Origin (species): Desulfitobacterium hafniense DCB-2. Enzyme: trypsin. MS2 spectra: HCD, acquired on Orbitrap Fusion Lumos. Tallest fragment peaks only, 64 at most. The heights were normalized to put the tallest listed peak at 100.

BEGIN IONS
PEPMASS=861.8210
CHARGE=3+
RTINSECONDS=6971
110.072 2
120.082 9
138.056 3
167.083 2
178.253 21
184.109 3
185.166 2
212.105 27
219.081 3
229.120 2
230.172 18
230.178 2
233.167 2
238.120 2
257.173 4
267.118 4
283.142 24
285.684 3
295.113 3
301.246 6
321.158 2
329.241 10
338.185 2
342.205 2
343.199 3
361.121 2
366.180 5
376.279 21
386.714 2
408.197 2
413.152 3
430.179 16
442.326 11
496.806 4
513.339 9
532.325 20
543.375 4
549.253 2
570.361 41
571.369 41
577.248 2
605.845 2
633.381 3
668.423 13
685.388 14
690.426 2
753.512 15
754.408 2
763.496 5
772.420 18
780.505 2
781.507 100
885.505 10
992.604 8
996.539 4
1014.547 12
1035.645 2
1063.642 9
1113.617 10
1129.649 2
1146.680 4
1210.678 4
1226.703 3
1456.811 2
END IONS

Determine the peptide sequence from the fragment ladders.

The precursor at m/z 861.8210, charge 3+, has a neutral mass of 2582.441 Da.

y ladder as read from the C-terminus, with water plus a proton (19.018) as the base:
y1 376.279: +357.261 = K(+229.16)
y2 513.339: +137.060 = H
y3 570.361: +57.022 = G
y4 685.388: +115.027 = possibly D
y5 772.420: +87.032 = S
y6 885.505: +113.085 = L/I
y7 1014.547: +129.042 = E
y8 1113.617: +99.070 = V
y9 1226.703: +113.086 = L/I
The gap from the last y ion to the whole peptide (MH+) is 1356.75, which corresponds to an unassigned stretch

b series, N-terminal end first, starting from the mass of a proton (1.007):
b1 329.241: +328.234 = V with the terminal +229.16
b2 442.326: +113.085 = L/I
b3 571.369: +129.043 = E
b4 668.423: +97.054 = P
b5 781.507: +113.084 = L/I
b7 992.604: +211.097 = a gap that could be N + P
b8 1063.642: +71.038 = A
b9 1210.678: +147.036 = M(+15.99)

Between the cleavages of b 1210.678 and y 1226.703, by the precursor mass: 147.07 = F

These singly charged ions give only part of the sequence: [TMT6plex]-VLEPL[211.097 Da]AM[Oxidation]FLVELS[115.027 Da]GHK[TMT6plex]. Mass does not tell L from I, so L stands for either.

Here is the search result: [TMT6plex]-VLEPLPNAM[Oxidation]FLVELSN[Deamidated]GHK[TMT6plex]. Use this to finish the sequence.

Gap 211.097 -> PN (211.096)
Gap 115.027 -> N[Deamidated] (115.027)
Peptide mass: 2582.418 Da (calculated).

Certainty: high
Assigned peaks: 376.279 y1; 513.339 y2; 257.173 y2^2+; 570.361 y3; 285.684 y3^2+; 685.388 y4; 343.199 y4^2+; 772.420 y5; 386.714 y5^2+; 885.505 y6; 1014.547 y7; 1113.617 y8; 1226.703 y9; 329.241 b1; 442.326 b2; 571.369 b3; 668.423 b4; 781.507 b5; 992.604 b7; 1063.642 b8; 1210.678 b9; 754.408 y5-H2O; 996.539 y7-H2O; 1456.811 y11-CH4SO; 763.496 b5-H2O; 1146.680 b9-CH4SO; 301.246 a1; 543.375 a3; 753.512 a5; 1035.645 a8; 184.109 int(PN-CO); 212.105 int(PN); 219.081 int(AM[Oxidation]); 229.120 int(VE); 267.118 int(M[Oxidation]F-CO); 283.142 int(PNA); 295.113 int(M[Oxidation]F); 342.205 int(LVE); 408.197 int(M[Oxidation]FL); 430.179 int(PNAM[Oxidation]); 577.248 int(PNAM[Oxidation]F); 110.072 imm H; 120.082 imm F; 230.172 intact tag